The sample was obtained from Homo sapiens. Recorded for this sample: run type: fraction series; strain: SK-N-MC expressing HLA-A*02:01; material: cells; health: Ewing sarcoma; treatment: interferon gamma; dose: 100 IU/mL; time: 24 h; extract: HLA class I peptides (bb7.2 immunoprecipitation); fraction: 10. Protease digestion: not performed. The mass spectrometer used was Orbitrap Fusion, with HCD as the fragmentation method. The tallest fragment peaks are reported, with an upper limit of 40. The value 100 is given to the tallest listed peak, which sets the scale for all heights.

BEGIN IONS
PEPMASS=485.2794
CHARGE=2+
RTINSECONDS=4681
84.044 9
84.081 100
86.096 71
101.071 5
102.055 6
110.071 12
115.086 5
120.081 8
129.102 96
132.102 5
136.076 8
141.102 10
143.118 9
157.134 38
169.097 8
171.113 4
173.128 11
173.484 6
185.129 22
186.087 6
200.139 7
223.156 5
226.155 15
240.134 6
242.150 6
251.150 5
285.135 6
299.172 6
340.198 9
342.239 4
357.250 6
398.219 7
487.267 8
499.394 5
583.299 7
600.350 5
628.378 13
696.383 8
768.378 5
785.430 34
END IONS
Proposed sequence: ALGQLFHIA - 99%
Modifications: none
Monoisotopic mass: 968.5444 Da
Explained intensity: 39%
Bonds covered: 5 of 8
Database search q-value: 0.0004
Measured neutral mass: 968.544 Da
Matched peaks: 84.04 [imm Q-NH3] | 86.10 [imm L/I] | 101.07 [imm Q] | 110.07 [imm H] | 120.08 [imm F] | 157.13 [a(2)] | 185.13 [b(2)] | 242.15 [b(3)] | 299.17 [internal LGQ] | 340.20 [y(3)] | 398.22 [internal LFH] | 487.27 [y(4)] | 600.35 [y(5)] | 785.43 [y(7)]